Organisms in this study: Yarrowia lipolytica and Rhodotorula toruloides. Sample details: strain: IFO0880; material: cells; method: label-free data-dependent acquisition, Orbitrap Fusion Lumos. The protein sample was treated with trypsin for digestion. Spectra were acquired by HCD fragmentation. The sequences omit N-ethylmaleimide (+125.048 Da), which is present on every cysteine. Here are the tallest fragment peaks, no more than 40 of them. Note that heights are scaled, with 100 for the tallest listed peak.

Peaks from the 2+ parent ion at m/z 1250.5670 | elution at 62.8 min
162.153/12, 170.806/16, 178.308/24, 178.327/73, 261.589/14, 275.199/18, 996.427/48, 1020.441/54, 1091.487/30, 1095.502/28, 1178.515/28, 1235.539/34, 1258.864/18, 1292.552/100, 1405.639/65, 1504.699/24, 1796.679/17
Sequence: VAEFYEQEVLGGSAGGGGGGGMVDEK (90%)
Calculated mass: 2499.1224 Da | Mass error: -1.2 ppm | Cleavages seen: 7 of 25 | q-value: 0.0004 | Measured neutral mass: 2499.119 Da
Ions assigned: 1020.441 = y12 | 1091.487 = y13 | 1178.515 = y14 | 1235.539 = y15 | 1292.552 = y16 | 1405.639 = y17 | 1504.699 = y18 | 996.427 = b8 | 1095.502 = b9